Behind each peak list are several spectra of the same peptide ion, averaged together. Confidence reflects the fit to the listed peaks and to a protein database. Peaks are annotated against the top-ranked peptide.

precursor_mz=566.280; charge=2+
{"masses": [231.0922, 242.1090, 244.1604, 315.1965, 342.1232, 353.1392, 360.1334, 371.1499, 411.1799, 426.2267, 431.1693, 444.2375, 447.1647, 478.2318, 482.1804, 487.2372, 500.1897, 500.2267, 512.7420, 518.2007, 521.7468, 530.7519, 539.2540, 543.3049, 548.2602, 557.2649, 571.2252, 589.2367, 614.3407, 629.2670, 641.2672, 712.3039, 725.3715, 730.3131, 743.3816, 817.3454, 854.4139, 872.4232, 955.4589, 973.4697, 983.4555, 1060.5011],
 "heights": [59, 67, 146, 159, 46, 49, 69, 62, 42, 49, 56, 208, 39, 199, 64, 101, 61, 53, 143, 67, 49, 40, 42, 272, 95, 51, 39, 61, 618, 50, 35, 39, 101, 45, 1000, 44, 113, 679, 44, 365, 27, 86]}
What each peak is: y2 = 244.1604, y3 = 315.1965, y4 = 444.2375, y5 = 543.3049, y6 = 614.3407, y7 = 743.3816, y8 = 872.4232, y9 = 973.4697, y9++ = 487.2372, y10 = 1060.5011, y10++ = 530.7519, b5 = 518.2007, b6 = 589.2367, b8 = 817.3454, y4-H2O = 426.2267, y7-H2O = 725.3715, y8-H2O = 854.4139, y9-H2O = 955.4589, y9-H2O++ = 478.2318, y10-H2O++ = 521.7468, b3-H2O = 242.1090, b4-H2O = 371.1499, b5-H2O = 500.1897, b6-H2O = 571.2252, p-H2O++ = 557.2649, int. TE = 231.0922, int. TEE-H2O = 342.1232, int. TEE = 360.1334, int. TEEA = 431.1693, int. STEE = 447.1647
Ranking:
* ASTEEAVEAPK | 99%
Modifications: none; Theoretical neutral mass: 1130.5455 Da; Bond coverage: 9 of 10

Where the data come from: The sample analysed here came from Zea mays. The fragments were produced by CID.